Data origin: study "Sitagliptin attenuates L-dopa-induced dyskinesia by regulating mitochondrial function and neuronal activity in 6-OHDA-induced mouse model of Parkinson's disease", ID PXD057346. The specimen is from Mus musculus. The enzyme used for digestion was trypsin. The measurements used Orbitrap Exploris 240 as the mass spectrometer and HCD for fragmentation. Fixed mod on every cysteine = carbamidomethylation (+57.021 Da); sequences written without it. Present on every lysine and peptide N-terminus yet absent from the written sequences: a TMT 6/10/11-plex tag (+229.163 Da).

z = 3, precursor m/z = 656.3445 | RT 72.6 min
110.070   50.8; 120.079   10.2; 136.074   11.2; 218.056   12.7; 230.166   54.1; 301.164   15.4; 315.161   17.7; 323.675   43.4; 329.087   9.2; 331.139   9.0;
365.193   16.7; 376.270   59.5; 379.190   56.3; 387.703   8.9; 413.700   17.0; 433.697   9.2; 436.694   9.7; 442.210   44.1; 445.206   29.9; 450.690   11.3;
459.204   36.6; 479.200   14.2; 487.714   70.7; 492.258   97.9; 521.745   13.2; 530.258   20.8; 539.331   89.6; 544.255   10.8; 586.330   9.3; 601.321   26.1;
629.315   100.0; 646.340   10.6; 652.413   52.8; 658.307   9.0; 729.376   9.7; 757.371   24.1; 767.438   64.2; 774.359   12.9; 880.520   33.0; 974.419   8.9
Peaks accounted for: 110.07 = Imm-H; 120.08 = Imm-F; 136.07 = Imm-Y; 218.06 = int. CG; 230.17 = whole tag; 315.16 = b3++; 331.14 = int. CGL; 376.27 = y1+; 379.19 = b4++; 450.69 = b5-NH3++; 459.20 = b5++; 479.20 = b6-NH3++; 487.71 = b6++; 492.26 = b2+; 539.33 = y2+; 544.26 = b7++; 601.32 = a3+; 629.32 = b3+; 652.41 = y3+; 658.31 = b9++; 729.38 = y10-H2O++; 757.37 = b4+; 767.44 = y4+; 880.52 = y5+; 974.42 = b6+
Interpretation: FDHQCGLLDIYK
P(correct): 0.99
Modifications: only the fixed ones | Formula: C84[13C]8H141N19[15N]2O24S | Calculated mass: 1966.0388 Da | Explained intensity: 78% | Backbone bonds with an ion: 10 of 11 | Source protein: Guanylate cyclase soluble subunit alpha-2 (Gucy1a2, F8VQK3) | Taxon: Mus musculus | Observed mass: 1966.012 Da | Order not fixed by the main ion series: F1-D2